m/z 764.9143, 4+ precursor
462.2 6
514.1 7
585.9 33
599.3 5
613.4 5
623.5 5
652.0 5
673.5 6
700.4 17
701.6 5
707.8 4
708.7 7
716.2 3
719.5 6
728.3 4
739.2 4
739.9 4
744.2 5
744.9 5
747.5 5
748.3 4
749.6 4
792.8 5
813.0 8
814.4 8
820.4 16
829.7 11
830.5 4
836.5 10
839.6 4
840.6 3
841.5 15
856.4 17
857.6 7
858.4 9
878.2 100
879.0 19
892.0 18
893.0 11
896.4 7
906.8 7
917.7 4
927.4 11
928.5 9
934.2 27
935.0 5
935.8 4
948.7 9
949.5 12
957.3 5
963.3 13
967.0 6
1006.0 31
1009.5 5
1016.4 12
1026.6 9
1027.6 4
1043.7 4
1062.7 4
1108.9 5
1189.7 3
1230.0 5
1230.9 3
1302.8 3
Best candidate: (+57.02)-LSNNIEINAYIPGIGHNLQEHSVVLVR
Conf.: 0.80
Peak annotations:
- 829.7: y15++
- 878.2: y16++
- 585.9: y16+++
- 1016.4: y18++
- 1230.0: y22++
- 934.2: y25+++
- 963.3: y26+++
- 599.3: b5+
- 728.3: b6+
- 841.5: b7+
- 1026.6: b9+
- 1189.7: b10+
- 1302.8: b11+
- 1009.5: b9-NH3+
- 927.4: a8+
- 700.4: a6+ or b12++
- 820.4: y22+++ or y15-H2O++
- 1027.6: b9+ iso1

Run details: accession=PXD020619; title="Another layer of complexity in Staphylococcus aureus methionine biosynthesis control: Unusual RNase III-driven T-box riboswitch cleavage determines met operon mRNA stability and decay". Taxonomy: Staphylococcus aureus subsp. aureus str. Newman. Protease used: trypsin. Precursors were fragmented using CID. Fragments were measured at unit resolution, so match them within 0.5 m/z.